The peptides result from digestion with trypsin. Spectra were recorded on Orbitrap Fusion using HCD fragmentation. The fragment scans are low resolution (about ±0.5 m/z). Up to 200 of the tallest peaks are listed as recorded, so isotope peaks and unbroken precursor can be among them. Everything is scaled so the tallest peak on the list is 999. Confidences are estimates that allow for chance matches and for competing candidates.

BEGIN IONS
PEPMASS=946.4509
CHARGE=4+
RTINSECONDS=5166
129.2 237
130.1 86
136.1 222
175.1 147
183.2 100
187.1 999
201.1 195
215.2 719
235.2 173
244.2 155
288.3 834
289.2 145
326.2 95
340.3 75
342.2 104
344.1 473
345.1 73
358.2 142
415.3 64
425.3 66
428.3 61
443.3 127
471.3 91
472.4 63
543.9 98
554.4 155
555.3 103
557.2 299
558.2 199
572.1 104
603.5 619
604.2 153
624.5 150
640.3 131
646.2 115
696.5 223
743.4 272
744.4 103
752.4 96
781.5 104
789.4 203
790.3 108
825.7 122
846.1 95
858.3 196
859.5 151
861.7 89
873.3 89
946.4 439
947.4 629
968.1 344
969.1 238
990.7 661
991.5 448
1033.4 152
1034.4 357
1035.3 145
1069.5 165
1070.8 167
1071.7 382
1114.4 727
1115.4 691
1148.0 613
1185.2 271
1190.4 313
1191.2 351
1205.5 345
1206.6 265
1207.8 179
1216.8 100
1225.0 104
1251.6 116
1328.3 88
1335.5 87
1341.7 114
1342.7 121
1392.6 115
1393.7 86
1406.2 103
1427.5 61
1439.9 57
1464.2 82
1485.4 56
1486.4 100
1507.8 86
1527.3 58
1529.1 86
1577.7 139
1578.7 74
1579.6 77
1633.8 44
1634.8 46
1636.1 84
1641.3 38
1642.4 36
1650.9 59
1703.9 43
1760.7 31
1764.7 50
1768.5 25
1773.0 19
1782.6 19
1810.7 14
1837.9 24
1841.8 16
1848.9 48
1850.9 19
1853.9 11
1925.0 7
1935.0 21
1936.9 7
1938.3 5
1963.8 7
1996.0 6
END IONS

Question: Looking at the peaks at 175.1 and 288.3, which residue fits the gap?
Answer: Gap: 113.2 | Match: leucine or isoleucine (L/I) | Residue mass: 113.1

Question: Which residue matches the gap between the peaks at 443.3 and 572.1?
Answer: The interval measures 128.8 and matches glutamate (E), residue mass 129.0.

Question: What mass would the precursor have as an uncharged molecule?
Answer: Evaluating 4 × (m/z − 1.00728) gives 3781.774 Da.

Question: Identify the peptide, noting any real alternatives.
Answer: TLEVEIEPGVRDSMEYPFIGEGEPHIDGEPGDLR
Est. probability: 0.99
Other possibilities: -

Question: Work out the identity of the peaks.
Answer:
| m/z | ion |
|---|---|
| 175.1 | y1 +R |
| 288.3 | y2 +L |
| 557.2 | y5 +PGD |
| 743.4 | y7 +GE |
| 858.3 | y8 +D |
| 1205.5 | y11 +PHI |
| 603.5 | y11^2+ |
| 696.5 | y13^2+ +GE |
| 1577.7 | y15 +GE |
| 789.4 | y15^2+ |
| 846.1 | y16^2+ +I |
| 1837.9 | y17 +F |
| 1935.0 | y18 +P |
| 968.1 | y18^2+ |
| 1485.4 | y27^2+ |
| 990.7 | y27^3+ |
| 1071.7 | y29^3+ +IE |
| 1190.4 | y32^3+ +EVE |
| 215.2 | b2 +TL |
| 344.1 | b3 +E |
| 443.3 | b4 +V |
| 572.1 | b5 +E |
| 1848.9 | b16 |
| 1225.0 | b22^2+ |
| 1427.5 | y26-H2O^2+ |
| 326.2 | b3-H2O |
| 425.3 | b4-H2O |
| 187.1 | a2 |
| 415.3 | a4 |
| 1033.4 | b28^3+ or y28^3+ |
| 1114.4 | y20^2+ or y30^3+ |
| 136.1 | imm Y |
| 744.4 | y7 13C |
| 1206.6 | y11 13C |
| 1578.7 | y15 13C |

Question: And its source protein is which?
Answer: DnaJ homolog subfamily B member 11 (dnajb11.S, Q6DJN8), residues 209 to 242.

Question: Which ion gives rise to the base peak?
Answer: m/z 187.1 is identified as a2, representing the first 2 residues (TL), charge 1+, minus CO.

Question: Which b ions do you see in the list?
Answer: b2, b3, b4, b5, b16 and b22.